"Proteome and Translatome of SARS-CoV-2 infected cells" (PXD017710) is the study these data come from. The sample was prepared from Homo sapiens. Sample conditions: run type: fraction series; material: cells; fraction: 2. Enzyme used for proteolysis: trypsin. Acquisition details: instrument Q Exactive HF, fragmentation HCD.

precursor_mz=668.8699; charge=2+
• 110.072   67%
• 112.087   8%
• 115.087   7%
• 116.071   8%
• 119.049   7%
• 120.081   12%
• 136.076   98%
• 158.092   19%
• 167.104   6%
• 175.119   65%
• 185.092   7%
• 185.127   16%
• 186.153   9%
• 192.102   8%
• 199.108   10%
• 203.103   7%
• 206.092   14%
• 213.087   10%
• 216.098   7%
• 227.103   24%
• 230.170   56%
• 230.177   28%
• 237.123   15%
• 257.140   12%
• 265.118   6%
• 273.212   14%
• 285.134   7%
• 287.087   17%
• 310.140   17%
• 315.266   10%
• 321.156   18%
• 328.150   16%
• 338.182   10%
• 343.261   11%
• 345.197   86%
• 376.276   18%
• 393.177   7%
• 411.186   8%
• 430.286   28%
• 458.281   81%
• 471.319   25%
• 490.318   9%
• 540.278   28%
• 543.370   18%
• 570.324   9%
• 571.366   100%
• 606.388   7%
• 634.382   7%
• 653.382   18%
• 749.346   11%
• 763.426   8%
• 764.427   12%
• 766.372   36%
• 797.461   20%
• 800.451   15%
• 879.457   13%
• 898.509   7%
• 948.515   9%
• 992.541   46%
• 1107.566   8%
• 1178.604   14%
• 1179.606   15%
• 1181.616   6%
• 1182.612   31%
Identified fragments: 571.366 = b3 | 136.076 = Y immonium | 345.197 = b1 | 458.281 = b2 | 175.119 = y1 | 230.170 = tag ion | 992.541 = y8 | 766.372 = y6 | 430.286 = a2 | 540.278 = y4 | 227.103 = PE internal | 797.461 = b5 | 158.092 = y1-NH3 | 543.370 = a3 | 321.156 = y2-NH3 | 310.140 = PET-H2O internal | 328.150 = PET internal | 237.123 = TY-CO internal | 879.457 = y7 | 749.346 = y6-NH3 | 338.182 = y2 | 199.108 = PE-CO internal | 112.087 = R-NH3 immonium | 185.092 = TT-H2O internal | 203.103 = TT internal | 898.509 = b6 | 265.118 = TY internal
Sequence: [+229.1629]-DLLPETTYR
Confidence: 99%
Mods: a TMT 6/10/11-plex tag on the N-terminus
Theoretical neutral mass: 1335.7237 Da
Cleavages seen: 7 of 8
Order not fixed by the main ion series: P4-E5